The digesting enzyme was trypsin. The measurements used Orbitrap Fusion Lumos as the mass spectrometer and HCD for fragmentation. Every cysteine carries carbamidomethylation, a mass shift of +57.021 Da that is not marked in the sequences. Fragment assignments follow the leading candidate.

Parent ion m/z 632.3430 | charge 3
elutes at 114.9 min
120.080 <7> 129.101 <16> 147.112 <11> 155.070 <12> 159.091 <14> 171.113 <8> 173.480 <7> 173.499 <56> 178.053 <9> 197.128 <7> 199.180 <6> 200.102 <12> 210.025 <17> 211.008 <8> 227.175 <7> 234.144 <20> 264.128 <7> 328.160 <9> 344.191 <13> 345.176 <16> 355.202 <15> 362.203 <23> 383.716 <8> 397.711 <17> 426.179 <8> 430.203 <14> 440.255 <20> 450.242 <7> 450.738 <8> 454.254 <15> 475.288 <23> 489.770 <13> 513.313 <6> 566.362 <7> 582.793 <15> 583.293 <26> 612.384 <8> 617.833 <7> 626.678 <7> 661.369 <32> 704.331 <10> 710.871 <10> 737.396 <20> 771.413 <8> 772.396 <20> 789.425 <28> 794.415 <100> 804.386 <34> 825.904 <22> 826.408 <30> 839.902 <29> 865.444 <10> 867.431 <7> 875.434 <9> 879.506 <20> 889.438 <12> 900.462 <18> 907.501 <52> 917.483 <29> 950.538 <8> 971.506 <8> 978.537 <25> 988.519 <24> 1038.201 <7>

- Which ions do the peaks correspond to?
  y1 147.11, y2 234.14, y3 362.20, y4 475.29, y5 661.37, y6 789.43, y7 917.48, y8 988.52, b4 430.20, b5^2 264.13, b7 737.40, b8 794.42, b8^2 397.71, b9 907.50, b9^2 454.25, b10 978.54, b10^2 489.77, b12^2 617.83, b13^2 710.87, y1-H2O 129.10, y3-H2O 344.19, y3-NH3 345.18, y6-H2O 771.41, y6-NH3 772.40, y7-NH3 900.46, y7-H2O^2 450.24, y7-NH3^2 450.74, y8-NH3 971.51, a9 879.51, a10 950.54, internal-IG 171.11, internal-AQ 200.10, internal-AQQ 328.16, imm(W) 159.09

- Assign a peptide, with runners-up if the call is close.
  GSERPPIGIAQQWIQSK (prob. 99%)